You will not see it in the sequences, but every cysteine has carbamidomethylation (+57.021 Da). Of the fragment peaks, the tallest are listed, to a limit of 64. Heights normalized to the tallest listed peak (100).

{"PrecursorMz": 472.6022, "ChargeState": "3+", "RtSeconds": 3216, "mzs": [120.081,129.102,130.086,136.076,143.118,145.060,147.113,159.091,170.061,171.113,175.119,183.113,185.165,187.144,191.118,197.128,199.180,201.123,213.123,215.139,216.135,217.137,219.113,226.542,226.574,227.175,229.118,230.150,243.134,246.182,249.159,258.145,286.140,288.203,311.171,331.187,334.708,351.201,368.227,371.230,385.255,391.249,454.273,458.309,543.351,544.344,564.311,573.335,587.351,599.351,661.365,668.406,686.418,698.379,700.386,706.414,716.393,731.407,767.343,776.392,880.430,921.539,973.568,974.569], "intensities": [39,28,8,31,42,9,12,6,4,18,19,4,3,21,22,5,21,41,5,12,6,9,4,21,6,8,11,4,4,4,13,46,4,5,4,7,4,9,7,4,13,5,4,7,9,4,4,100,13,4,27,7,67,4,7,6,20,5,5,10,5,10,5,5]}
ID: AFYISKYPVTVK - 0.85
Formula: C70H106N14O17; Error: -0.9 ppm; Backbone bonds with an ion: 6 of 11; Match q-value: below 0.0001; Protein match: PDZ domain-containing protein (Ferpe_0387, H9UAI4); Protein's organism: Fervidobacterium pennivorans; Observed mass: 1414.785 Da; Termini: one end was not made by the enzyme
Identified fragments: imm F = 120.081, imm Y = 136.076, y1-H2O+ = 129.102, a2+ = 191.118, y1+ = 147.113, y4-NH3++ = 215.139, y8+ = 921.539, y5+ = 543.351, y1-NH3+ = 130.086, y6+ = 706.414, y2+ = 246.182, b2+ = 219.113, y10++ = 599.351

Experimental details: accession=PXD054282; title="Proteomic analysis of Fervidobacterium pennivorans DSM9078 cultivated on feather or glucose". Material from Fervidobacterium pennivorans DSM 9078 was analysed. Conditions of this sample: strain: DSM 9078; genome: CP003260. The digestion used trypsin. The mass spectrometer was Orbitrap Exploris 480.